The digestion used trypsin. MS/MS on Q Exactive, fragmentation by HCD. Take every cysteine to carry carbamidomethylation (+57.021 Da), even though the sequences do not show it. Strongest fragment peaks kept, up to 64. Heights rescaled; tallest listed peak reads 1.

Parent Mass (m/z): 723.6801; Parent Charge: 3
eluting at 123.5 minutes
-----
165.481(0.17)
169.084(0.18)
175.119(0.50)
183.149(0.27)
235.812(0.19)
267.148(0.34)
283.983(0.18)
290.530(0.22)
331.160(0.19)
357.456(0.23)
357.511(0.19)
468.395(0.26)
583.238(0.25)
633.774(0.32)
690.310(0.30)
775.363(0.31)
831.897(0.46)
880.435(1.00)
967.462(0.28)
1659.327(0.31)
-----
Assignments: [(175.119, "y1"), (267.148, "a2"), (633.774, "y10(2+)"), (690.310, "y11(2+)"), (775.363, "y13(2+)"), (831.897, "y14(2+)"), (880.435, "y15(2+)")]
ID: FFDPLGLLDDADQERFDR (prob. 90%)
Mods: none
Calculated monoisotopic mass: 2168.0174 Da
Error: +0.5 ppm
Explained intensity: 53%
Bond coverage: 6 of 17
Cleavage: one end was not made by the enzyme